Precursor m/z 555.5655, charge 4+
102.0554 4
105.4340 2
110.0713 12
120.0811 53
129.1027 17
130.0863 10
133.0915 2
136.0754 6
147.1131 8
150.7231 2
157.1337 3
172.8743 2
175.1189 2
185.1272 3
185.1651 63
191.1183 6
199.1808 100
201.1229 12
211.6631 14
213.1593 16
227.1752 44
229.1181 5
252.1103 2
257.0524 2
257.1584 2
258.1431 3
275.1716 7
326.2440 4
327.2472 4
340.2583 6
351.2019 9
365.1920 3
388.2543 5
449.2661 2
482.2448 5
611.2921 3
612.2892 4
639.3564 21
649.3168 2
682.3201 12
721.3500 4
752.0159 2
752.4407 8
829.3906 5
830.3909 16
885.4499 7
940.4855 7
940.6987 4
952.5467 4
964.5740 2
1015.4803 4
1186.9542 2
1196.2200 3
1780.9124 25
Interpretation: ILLVEDDERIASLLGGHLQK (90%)
Mods: none; Molecular formula: C98H167N27O31; Calculated mass: 2218.2321 Da; Precursor error: +0.3 ppm; Share of listed intensity explained: 67%; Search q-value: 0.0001; From protein: Uncharacterized transcriptional regulatory protein YvcP (yvcP, O06978); Protein's organism: Bacillus subtilis; Observed mass: 2218.233 Da; Residues whose order the peaks leave open: E5-A11, S12-L13, G15-H17
Peaks accounted for:
102.0554 4 E immonium
105.4340 2 none
110.0713 12 H immonium
120.0811 53 none
129.1027 17 y1-H2O
130.0863 10 y1-NH3
133.0915 2 none
136.0754 6 none
147.1131 8 y1
150.7231 2 none
157.1337 3 IA-CO internal
172.8743 2 none
175.1189 2 none
185.1272 3 IA internal
185.1651 63 LV-CO internal
191.1183 6 none
199.1808 100 a2
201.1229 12 SL internal
211.6631 14 none
213.1593 16 LV internal
227.1752 44 b2
229.1181 5 VE internal
252.1103 2 GGH internal
257.0524 2 none
257.1584 2 y2-H2O
258.1431 3 y2-NH3
275.1716 7 y2
326.2440 4 LLV internal
327.2472 4 none
340.2583 6 b3
351.2019 9 none
365.1920 3 LGGH internal
388.2543 5 y3
449.2661 2 none
482.2448 5 none
611.2921 3 none
612.2892 4 none
639.3564 21 y6
649.3168 2 none
682.3201 12 none
721.3500 4 none
752.0159 2 none
752.4407 8 y7
829.3906 5 none
830.3909 16 none
885.4499 7 none
940.4855 7 none
940.6987 4 none
952.5467 4 y9
964.5740 2 none
1015.4803 4 none
1186.9542 2 none
1196.2200 3 none
1780.9124 25 y16

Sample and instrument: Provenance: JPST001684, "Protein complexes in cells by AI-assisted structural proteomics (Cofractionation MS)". Source species: Bacillus subtilis subsp. subtilis str. 168. Conditions of this sample: strain: 168. Protease used: trypsin. For these measurements the instrument was Q Exactive.